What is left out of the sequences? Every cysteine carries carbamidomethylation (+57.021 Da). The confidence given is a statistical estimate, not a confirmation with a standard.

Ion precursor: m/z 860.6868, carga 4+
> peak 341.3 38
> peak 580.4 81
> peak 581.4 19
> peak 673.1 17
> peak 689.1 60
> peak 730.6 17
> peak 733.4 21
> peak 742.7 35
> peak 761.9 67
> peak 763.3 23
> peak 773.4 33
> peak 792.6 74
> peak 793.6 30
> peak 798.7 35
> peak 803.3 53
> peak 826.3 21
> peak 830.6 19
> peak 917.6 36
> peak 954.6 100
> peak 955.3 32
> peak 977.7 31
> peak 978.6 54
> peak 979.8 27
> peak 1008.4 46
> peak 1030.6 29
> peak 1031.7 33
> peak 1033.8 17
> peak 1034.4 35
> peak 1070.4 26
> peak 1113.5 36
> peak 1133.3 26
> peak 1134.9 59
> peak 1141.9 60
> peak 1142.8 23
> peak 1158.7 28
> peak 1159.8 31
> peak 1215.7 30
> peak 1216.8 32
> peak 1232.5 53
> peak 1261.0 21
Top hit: GSIDREDGSLQGPIGNQHIYQ[Deamidated]PVGKPDPAAPPK
Confidence: 35%
Other possibilities: GSIDREDGSLQGPIGNQ[Deamidated]HIYQPVGKPDPAAPPK (prob. 20%); GSIDREDGSLQGPIGN[Deamidated]QHIYQPVGKPDPAAPPK (prob. 15%)
Annotated peaks (first sequence):
341.3,y(3)
580.4,y(6)
581.4,y(6) iso1
742.7,y(21)^3+
761.9,y(22)^3+
773.4,b(7)
792.6,y(8)
793.6,y(8) iso1
830.6,b(8)
917.6,b(9)
954.6,b(27)^3+
977.7,y(10)
1008.4,y(19)^2+
1030.6,b(10)
1113.5,y(21)^2+
1141.9,y(22)^2+
1158.7,b(11)
1215.7,b(12)
1232.5,b(23)^2+
1261.0,b(24)^2+

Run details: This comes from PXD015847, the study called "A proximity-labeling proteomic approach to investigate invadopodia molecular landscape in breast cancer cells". Species of origin: Homo sapiens. Enzyme used for proteolysis: trypsin. Instrument = LTQ Orbitrap Velos. Fragment tolerance: 0.5 m/z.